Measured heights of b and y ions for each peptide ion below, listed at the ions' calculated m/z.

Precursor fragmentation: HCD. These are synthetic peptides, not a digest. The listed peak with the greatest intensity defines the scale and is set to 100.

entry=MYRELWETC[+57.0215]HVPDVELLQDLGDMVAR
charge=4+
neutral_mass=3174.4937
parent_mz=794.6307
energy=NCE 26
#M/Z	Relative	ion
175.1190	17.0	y1
246.1561	10.8	y2
345.2245	7.9	y3
476.2650	12.5	y4
502.7451	9.6	y9^2
591.2919	14.4	y5
648.3134	64.7	y6
753.3369	17.7	b11^2
761.3975	40.5	y7
805.7084	7.3	b19^3
876.4244	50.3	y8
879.4182	6.9	b6
908.9109	19.0	b14^2
973.4322	100.0	b15^2
1004.4830	35.8	y9
1029.9742	70.3	b16^2
1086.5162	24.1	b17^2
1117.5670	10.4	y10
1208.0591	12.3	b19^2
1505.6664	15.4	b11
//

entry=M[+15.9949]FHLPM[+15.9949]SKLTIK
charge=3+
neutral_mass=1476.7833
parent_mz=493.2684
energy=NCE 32
#M/Z	Relative	ion
147.1128	100.0	y1
260.1969	18.6	y2
295.1111	18.0	b2
301.7154	4.4	y5^2
321.6570	10.8	b5^2
345.2314	7.2	y6^2
361.2445	16.8	y3
395.1747	3.9	b6^2
418.7491	2.6	y7^2
432.1700	44.5	b3
467.2755	79.2	y8^2
474.3286	38.8	y4
523.8176	32.2	y9^2
545.2541	34.7	b4
559.2803	16.9	b9^2
592.3470	39.4	y10^2
602.4236	4.7	y5
665.8812	9.4	y11^2
689.4556	26.2	y6
789.3422	8.9	b6
836.4910	5.3	y7
876.3743	3.1	b7
933.5438	31.3	y8
//

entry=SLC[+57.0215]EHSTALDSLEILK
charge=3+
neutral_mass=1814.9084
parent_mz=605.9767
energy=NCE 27
#M/Z	Relative	ion
147.1128	6.5	y1
201.1234	18.5	b2
260.1969	8.2	y2
314.1314	0.7	b5^2
351.7234	1.1	y6^2
373.2809	4.4	y3
408.1713	2.9	b7^2
409.2369	1.7	y7^2
443.6898	4.0	b8^2
465.7790	3.5	y8^2
500.2318	3.0	b9^2
502.3235	9.9	y4
557.7453	4.0	b10^2
601.2614	1.4	b11^2
615.4076	10.1	y5
627.2555	1.2	b5
663.8668	11.0	y12^2
702.4396	25.4	y6
714.2875	1.6	b6
722.3246	2.7	b13^2
728.3881	3.9	y13^2
808.4034	100.0	y14^2
815.3352	5.8	b7
817.4666	61.1	y7
864.9455	5.2	y15^2
886.3723	34.2	b8
930.5506	16.0	y8
999.4564	4.8	b9
1001.5878	7.8	y9
1102.6354	1.6	y10
1114.4834	2.8	b10
1189.6675	4.2	y11
1201.5154	1.3	b11
//

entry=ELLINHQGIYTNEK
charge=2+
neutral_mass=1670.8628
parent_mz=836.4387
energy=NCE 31
#M/Z	Relative	ion
147.1128	25.5	y1
243.1339	100.0	b2
276.1554	19.2	y2
356.2180	53.2	b3
390.1983	23.2	y3
491.2460	39.3	y4
545.2698	30.7	y9^2
602.2913	18.7	y10^2
654.3093	38.4	y5
658.8333	35.8	y11^2
715.3754	34.2	y12^2
720.4039	22.5	b6
771.9174	8.0	y13^2
824.4149	57.9	y7
848.4625	8.8	b7
905.4839	9.0	b8
952.4734	31.5	y8
1018.5680	27.9	b9
1089.5323	40.5	y9
1181.6313	6.8	b10
1203.5753	62.5	y10
1316.6593	23.6	y11
//

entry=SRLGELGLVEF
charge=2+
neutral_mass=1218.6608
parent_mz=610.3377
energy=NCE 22
#M/Z	Relative	ion
166.0863	20.7	y1
244.1404	2.5	b2
295.1288	31.6	y2
357.2007	0.9	b7^2
394.1973	11.2	y3
413.7427	13.6	b8^2
414.2459	4.4	b4
463.2769	27.8	b9^2
507.2813	1.1	y4
527.7982	39.0	b10^2
543.2885	5.1	b5
564.3028	2.2	y5
656.3726	8.6	b6
677.3868	2.4	y6
713.3940	6.2	b7
826.4781	46.5	b8
925.5466	100.0	b9
976.5350	1.8	y9
1054.5891	26.6	b10
//

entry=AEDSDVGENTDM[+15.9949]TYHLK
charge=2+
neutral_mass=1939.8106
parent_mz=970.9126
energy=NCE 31
#M/Z	Relative	ion
147.1128	10.4	y1
201.0870	49.2	b2
260.1969	14.6	y2
316.1139	37.2	b3
397.2558	34.2	y3
403.1460	11.8	b4
518.1729	66.7	b5
560.3191	17.2	y4
617.2413	21.0	b6
661.3668	13.8	y5
662.7955	4.6	y11^2
674.2628	4.4	b7
712.3297	13.5	y12^2
769.8432	3.1	y13^2
803.3054	3.8	b8
808.4022	16.5	y6
813.3593	4.1	y14^2
870.8727	8.7	y15^2
923.4291	15.6	y7
1024.4768	21.1	y8
1138.5198	30.6	y9
1267.5624	11.0	y10
1324.5837	100.0	y11
1423.6522	19.1	y12
1538.6792	7.4	y13
//

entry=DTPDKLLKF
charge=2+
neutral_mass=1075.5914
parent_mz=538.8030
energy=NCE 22
#M/Z	Relative	ion
166.0863	66.1	y1
217.0819	28.9	b2
294.1812	8.0	y2
430.7657	100.0	y7^2
481.2895	23.2	y8^2
648.4443	2.9	y5
670.3406	3.5	b6
783.4247	14.3	b7
860.5240	39.3	y7
//

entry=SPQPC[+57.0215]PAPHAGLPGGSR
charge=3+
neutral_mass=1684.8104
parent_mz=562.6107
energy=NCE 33
#M/Z	Relative	ion
175.1190	23.8	y1
185.0921	29.0	b2
237.1270	15.7	y5^2
313.1506	18.7	b3
376.1939	5.9	y4
426.2278	9.6	y9^2
473.2467	47.0	y5
474.7541	46.9	y10^2
486.7214	4.5	b9^2
510.2727	7.4	y11^2
550.7507	5.5	b11^2
558.7991	69.3	y12^2
570.2341	4.8	b5
586.3307	5.4	y6
607.2928	3.5	b12^2
638.8144	20.6	y13^2
643.3522	30.7	y7
687.3408	100.0	y14^2
714.3893	29.5	y8
851.4482	14.9	y9
948.5010	34.6	y10
1116.5908	26.2	y12
//

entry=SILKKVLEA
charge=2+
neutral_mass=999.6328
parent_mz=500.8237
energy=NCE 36
#M/Z	Relative	ion
201.1234	100.0	b2
219.0975	13.7	y2
285.7023	0.9	b5^2
314.2074	11.6	b3
332.1816	8.4	y3
344.2236	2.4	y6^2
400.7657	29.4	y7^2
431.2500	2.6	y4
442.3024	16.2	b4
456.2999	3.2	b8^2
457.3077	6.9	y8^2
559.3450	35.1	y5
570.3973	14.4	b5
669.4658	20.2	b6
687.4399	38.7	y6
782.5499	12.7	b7
800.5240	34.1	y7
911.5924	1.0	b8
//

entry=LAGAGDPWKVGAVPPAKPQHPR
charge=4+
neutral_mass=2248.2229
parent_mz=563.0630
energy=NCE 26
#M/Z	Relative	ion
175.1190	4.3	y1
185.1284	13.8	b2
242.1499	4.1	b3
313.1870	3.5	b4
317.6746	1.7	y5^2
343.1980	3.2	y9^3
465.7670	2.5	y8^2
485.2354	3.5	b6
514.2934	33.4	y9^2
526.7798	1.8	b11^2
589.0056	14.8	y16^3
627.8569	3.9	y12^2
634.3420	5.8	y5
646.3550	9.9	y18^3
689.0412	100.0	y20^3
712.7202	34.9	y21^3
768.3675	1.6	b8
883.0046	3.2	y16^2
930.5268	2.1	y8
//

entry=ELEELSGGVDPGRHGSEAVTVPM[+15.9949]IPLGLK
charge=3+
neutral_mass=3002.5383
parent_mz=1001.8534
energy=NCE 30
#M/Z	Relative	ion
147.1128	16.2	y1
243.1339	29.4	b2
317.2183	11.0	y3
372.1765	40.4	b3
442.7673	19.4	y8^2
501.2191	32.0	b4
527.3552	71.4	y5
614.3032	18.8	b5
701.3352	7.6	b6
875.4056	16.5	b17^2
884.5274	81.8	y8
910.9241	21.9	b18^2
960.4583	15.6	b19^2
988.0433	100.0	y19^2
1029.4735	19.5	b10
1045.5568	15.2	y20^2
1084.6434	17.6	y10
1195.6284	21.2	y24^2
//